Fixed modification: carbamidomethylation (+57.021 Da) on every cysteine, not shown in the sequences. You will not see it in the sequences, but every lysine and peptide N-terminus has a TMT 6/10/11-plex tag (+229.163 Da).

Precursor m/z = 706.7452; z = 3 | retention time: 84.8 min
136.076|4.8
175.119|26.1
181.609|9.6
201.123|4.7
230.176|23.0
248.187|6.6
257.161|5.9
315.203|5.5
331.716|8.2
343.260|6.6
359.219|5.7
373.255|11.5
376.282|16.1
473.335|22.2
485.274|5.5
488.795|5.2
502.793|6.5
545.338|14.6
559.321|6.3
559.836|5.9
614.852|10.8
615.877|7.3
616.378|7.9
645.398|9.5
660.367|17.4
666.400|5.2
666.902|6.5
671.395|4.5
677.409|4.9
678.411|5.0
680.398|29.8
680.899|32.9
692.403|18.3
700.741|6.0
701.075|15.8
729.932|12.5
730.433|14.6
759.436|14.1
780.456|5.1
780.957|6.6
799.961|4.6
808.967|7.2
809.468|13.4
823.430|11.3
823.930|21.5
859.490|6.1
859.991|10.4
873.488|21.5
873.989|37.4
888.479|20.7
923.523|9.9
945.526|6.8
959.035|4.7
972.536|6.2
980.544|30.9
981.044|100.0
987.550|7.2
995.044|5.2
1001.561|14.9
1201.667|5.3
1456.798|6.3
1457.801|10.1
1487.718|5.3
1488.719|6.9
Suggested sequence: LYRPGTSILEVTGEVVR
Probability: 99%
PTMs: only the fixed ones; Mass error: +4.3 ppm; Protein match: Xaa-Pro aminopeptidase (pepP, P15034); Location: 304-320
Peak assignments: 136.076 Y immonium, 175.119 y1, 257.161 y2-NH3, 331.716 b3++, 343.260 b1, 373.255 y3, 485.274 y4-NH3, 502.793 b7++, 559.321 y5, 615.877 b9++, 616.378 b9++ 13C, 645.398 b3-NH3, 660.367 y6, 671.395 b10-H2O++, 680.398 b10++, 680.899 b10++ 13C, 700.741 precursor-H2O+++, 701.075 precursor-NH3+++, 729.932 b11++, 730.433 b11++ 13C, 759.436 y7, 780.456 b12++, 780.957 b12++ 13C, 799.961 b13-H2O++, 808.967 b13++, 809.468 b13++ 13C, 873.488 b14++, 873.989 b14++ 13C, 888.479 y8, 987.550 b7-NH3, 1001.561 y9, 1201.667 y11, 1456.798 y14, 1457.801 y14 13C

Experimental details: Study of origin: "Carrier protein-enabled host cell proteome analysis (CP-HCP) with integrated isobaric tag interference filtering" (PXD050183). Taxon: Escherichia coli. Sample conditions: strain: DH5-alpha; material: cell lysate digest; medium: LB broth. For digestion, trypsin was used. Acquisition: HCD on Orbitrap Fusion.